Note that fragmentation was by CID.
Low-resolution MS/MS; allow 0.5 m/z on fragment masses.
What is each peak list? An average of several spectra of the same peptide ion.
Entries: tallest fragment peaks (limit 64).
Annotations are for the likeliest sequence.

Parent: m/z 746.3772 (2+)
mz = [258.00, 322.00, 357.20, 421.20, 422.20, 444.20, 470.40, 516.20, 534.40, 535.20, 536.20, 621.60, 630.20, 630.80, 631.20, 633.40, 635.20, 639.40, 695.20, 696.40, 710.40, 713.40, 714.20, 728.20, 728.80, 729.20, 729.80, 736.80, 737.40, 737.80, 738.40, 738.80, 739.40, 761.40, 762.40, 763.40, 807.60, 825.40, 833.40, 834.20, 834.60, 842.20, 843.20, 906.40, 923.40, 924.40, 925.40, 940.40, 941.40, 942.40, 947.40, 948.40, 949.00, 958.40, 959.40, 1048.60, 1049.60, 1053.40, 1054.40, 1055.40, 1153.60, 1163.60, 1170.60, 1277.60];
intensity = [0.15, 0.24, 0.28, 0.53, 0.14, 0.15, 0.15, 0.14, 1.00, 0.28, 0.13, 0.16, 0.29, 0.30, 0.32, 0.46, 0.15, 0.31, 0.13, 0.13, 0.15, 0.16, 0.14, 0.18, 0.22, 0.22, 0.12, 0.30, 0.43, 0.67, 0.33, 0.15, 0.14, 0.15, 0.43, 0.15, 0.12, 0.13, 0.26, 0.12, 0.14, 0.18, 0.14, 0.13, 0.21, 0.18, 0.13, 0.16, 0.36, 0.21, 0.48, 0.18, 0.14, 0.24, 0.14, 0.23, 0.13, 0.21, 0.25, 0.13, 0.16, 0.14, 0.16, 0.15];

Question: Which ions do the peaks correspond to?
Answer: 322.00 (y(2)) | 421.20 (y(3)) | 422.20 (y(3) isotope) | 444.20 (b(4)) | 534.40 (y(4)) | 633.40 (y(5)) | 639.40 (y(11)^2) | 737.40 (precursor-H2O^2) | 762.40 (y(6)) | 763.40 (y(6) isotope) | 833.40 (y(7)) | 940.40 (b(9)-H2O) | 941.40 (b(9)-NH3) | 942.40 (b(9)-NH3 isotope) | 947.40 (y(8)) | 948.40 (y(8) isotope) | 958.40 (b(9)) | 959.40 (b(9) isotope) | 1048.60 (y(9)) | 1049.60 (y(9) isotope) | 1054.40 (b(10)-NH3) | 1055.40 (b(10)-NH3 isotope) | 1153.60 (b(11)-NH3) | 1163.60 (y(10)) | 1170.60 (b(11)) | 1277.60 (y(11))

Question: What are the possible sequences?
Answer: TLNDTNAEVLVM(+15.99)R - 99%

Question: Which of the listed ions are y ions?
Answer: y2, y3, y4, y5, y6, y7, y8, y9, y10 and y11.

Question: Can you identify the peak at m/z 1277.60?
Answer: Assignment for m/z 1277.60: y(11), i.e. the last 11 residues (NDTNAEVLVMR), charge 1+.

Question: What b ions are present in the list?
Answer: b4, b9 and b11.